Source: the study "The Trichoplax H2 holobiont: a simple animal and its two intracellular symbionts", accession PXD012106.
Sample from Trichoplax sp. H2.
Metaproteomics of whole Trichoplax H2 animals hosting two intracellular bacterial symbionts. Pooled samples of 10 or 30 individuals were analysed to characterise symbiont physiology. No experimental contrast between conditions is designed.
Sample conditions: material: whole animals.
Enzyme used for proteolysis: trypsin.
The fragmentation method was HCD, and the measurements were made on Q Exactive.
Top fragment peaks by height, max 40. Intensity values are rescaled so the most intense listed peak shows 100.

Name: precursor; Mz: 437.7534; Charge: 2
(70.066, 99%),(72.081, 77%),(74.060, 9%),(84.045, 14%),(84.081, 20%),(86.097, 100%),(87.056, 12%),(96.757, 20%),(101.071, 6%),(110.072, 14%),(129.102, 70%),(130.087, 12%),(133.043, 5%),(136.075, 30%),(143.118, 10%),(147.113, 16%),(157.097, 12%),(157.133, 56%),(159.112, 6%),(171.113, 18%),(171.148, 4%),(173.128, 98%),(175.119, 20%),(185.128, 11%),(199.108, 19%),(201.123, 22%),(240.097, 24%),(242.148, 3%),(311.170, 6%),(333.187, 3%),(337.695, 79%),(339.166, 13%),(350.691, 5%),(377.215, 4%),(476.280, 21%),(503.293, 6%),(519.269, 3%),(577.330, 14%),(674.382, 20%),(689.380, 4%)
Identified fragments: 175.119 y1 +R, 377.215 y3 +TT, 476.280 y4 +V, 577.330 y5 +T, 674.382 y6 +P, 337.695 y6++, 201.123 b2 +TV, 74.060 a1, 173.128 a2, 171.113 int. PT-CO, 199.108 int. PT, 70.066 immonium P, 72.081 immonium V
Sequences that fit:
* TVPTVTTR | secure, 98%
Molecular formula: C37H67N11O13
Matched intensity: 51%
Bonds covered: 5 of 7
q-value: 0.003
From protein: PX domain-containing protein (TRIADDRAFT_52092, B3RLR3)
Location: 5-12
Observed mass: 873.492 Da